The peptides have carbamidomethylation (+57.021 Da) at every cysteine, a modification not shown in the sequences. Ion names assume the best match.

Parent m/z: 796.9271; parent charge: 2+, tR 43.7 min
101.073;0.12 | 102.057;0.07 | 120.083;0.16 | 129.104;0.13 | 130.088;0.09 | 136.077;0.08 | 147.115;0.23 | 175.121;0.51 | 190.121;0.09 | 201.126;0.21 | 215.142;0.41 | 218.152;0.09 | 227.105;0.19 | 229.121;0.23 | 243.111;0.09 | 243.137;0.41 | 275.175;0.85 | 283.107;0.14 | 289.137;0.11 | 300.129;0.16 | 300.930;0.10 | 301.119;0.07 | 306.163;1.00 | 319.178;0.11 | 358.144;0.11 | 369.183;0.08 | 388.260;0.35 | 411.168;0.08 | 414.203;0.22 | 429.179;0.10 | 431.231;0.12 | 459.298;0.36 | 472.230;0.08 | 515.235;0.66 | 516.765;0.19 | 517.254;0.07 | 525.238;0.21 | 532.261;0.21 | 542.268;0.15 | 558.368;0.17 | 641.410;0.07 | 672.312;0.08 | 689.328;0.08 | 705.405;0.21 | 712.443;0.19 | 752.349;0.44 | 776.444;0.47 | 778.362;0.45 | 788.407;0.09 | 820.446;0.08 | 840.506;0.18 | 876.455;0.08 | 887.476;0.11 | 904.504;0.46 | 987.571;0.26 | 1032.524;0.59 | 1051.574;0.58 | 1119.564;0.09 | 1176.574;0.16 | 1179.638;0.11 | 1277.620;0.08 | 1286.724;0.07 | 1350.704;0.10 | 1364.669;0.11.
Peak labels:
147.115  y1
218.152  y2
275.175  y3
388.260  y4
459.298  y5
558.368  y6
705.405  y7
776.444  y8
904.504  y9
1051.574  y10
1179.638  y11
1350.704  y13
243.137  b2
414.203  b4
542.268  b5
689.328  b6
129.104  y1-H2O
130.088  y1-NH3
201.126  y2-NH3
641.410  y7-CH4SO
712.443  y8-CH4SO
840.506  y9-CH4SO
887.476  y9-NH3
987.571  y10-CH4SO
525.238  b5-NH3
672.312  b6-NH3
215.142  a2
788.407  parent-NH3++
243.111  internal NQ
283.107  internal EGN-H2O
301.119  internal EGN
429.179  internal EGNQ
101.073  immonium Q
102.057  immonium E
120.083  immonium F
Leading candidate: LEGNQFQAM[+15.9949]VAIGAK (90%)
Mods: oxidation on M9; Error: +23.1 ppm; Share of listed intensity explained: 55%; Bond coverage: 12 of 14; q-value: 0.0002; Source protein: DAK2 domain-containing protein (RAK27_17205, A0AAW9K3M9); Protein positions: 6-20; Order not fixed by the main ion series: L1-E2, G3-N4

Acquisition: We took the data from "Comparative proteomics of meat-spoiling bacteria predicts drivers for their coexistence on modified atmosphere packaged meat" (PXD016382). Experimental condition: material: bacterial cells; medium: meat simulation medium; time: exponential growth phase. Digestion enzyme: trypsin. Measured on Q Exactive HF-X (HCD).